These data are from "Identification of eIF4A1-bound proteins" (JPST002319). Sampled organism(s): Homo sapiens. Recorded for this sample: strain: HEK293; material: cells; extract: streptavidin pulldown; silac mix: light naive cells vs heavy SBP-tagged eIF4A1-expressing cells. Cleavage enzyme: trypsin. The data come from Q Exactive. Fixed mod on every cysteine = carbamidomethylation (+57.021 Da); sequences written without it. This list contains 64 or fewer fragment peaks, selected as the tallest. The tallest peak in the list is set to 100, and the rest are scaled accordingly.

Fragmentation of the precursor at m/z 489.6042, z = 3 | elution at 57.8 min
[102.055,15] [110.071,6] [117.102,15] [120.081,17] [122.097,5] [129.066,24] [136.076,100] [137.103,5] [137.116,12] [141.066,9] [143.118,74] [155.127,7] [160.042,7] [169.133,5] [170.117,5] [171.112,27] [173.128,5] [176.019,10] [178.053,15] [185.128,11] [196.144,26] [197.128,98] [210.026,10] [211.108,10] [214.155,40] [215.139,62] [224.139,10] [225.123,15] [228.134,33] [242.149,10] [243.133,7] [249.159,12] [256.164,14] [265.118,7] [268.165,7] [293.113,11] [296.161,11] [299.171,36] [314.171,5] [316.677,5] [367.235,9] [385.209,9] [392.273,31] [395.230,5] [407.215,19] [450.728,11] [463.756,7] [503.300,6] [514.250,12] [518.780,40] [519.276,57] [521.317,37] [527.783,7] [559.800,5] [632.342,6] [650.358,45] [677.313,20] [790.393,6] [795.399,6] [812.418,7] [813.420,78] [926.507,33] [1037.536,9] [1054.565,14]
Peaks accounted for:
102.055: a(1)
136.076: imm. Y
137.116: y(1)-H2O
143.118: int AV-CO
155.127: y(1)
171.112: int AV
185.128: int LA
214.155: int QI-CO
215.139: a(2)
225.123: b(2)-H2O
228.134: int VQ
242.149: int QI
243.133: b(2)
265.118: int YE-CO
293.113: int YE
296.161: b(3)-H2O
299.171: int AVQ
314.171: b(3)
316.677: y(5)-H2O 2+
392.273: y(3)
395.230: b(4)-H2O
407.215: y(6) 2+
463.756: y(7) 2+
503.300: y(4)-H2O
518.780: y(8)-H2O 2+
519.276: y(8)-NH3 2+
521.317: y(4)
527.783: y(8) 2+
632.342: y(5)-H2O
650.358: y(5)
813.420: y(6)
926.507: y(7)
1037.536: y(8)-NH3
1054.565: y(8)
Proposed peptides:
#1 ELAVQIYEEAR[+10.0083]K[+8.0142] - high
Calculated mass: 1465.7896 Da
Precursor mass error: +0.8 ppm
Explained intensity: 69%